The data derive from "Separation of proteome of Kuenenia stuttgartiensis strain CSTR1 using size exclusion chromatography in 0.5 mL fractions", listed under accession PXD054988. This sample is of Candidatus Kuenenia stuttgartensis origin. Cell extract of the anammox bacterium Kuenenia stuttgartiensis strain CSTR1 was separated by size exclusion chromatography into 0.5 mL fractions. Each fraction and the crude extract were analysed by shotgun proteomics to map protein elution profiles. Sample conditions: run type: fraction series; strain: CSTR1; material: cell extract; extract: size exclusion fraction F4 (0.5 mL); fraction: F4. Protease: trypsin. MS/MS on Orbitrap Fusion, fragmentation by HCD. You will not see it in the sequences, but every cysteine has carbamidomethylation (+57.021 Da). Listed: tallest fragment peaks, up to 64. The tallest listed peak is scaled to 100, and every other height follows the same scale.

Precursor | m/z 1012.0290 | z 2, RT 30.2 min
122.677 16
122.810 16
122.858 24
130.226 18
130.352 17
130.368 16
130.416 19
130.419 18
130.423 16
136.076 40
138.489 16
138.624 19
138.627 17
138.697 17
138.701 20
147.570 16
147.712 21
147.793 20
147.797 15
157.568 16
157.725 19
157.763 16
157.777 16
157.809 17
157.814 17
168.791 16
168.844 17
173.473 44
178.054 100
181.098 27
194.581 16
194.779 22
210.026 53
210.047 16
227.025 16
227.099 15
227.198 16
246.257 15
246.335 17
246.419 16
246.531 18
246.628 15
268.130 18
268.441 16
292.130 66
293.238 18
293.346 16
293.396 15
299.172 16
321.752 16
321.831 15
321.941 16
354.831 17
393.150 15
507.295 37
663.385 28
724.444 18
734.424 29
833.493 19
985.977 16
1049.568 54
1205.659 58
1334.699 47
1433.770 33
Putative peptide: YQLNAVEGVSEVAGVGGFVK
How sure: 0.90
PTMs: none
Molecular formula: C91H143N23O29
Theoretical neutral mass: 2022.0422 Da
Precursor error: +0.6 ppm
Share of listed intensity explained: 29%
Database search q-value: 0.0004
From protein: Cobalt-zinc-cadmium resistance protein CzcA (czcA, Q1Q4X2)
Position in protein: 164-183
Organism: Kuenenia stuttgartiensis
Precursor neutral mass: 2022.043 Da
Annotated peaks:
mz,ion
507.295,y5
663.385,y7
734.424,y8
833.493,y9
1049.568,y11
1205.659,y13
1334.699,y14
1433.770,y15
292.130,b2
299.172,internal LNA
136.076,immonium Y